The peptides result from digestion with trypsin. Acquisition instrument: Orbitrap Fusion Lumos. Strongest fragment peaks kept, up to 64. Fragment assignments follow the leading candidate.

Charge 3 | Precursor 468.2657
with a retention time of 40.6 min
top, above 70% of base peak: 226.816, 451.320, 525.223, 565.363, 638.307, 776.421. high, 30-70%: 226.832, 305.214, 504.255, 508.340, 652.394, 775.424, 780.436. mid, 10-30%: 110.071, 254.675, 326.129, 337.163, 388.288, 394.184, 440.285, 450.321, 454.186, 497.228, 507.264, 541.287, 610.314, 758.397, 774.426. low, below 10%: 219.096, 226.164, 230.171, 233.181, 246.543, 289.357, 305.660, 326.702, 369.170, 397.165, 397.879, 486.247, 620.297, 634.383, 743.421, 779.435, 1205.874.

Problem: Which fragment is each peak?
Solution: 451.320 is y1 | 226.164 is y1++ | 508.340 is y2 | 254.675 is y2++ | 565.363 is y3 | 652.394 is y4 | 326.702 is y4++ | 326.129 is b3 | 397.165 is b4 | 454.186 is b5 | 525.223 is b6 | 638.307 is b7 | 634.383 is y4-H2O | 620.297 is b7-H2O | 369.170 is a4 | 497.228 is a6 | 610.314 is a7 | 337.163 is int. HAGA | 110.071 is immonium H | 305.214 is whole tag

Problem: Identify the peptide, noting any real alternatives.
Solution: MGHAGAIISGGK[TMTpro] (very high, 99%)

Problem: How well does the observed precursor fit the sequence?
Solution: theoretical_mz=468.2647; error=+2.1 ppm.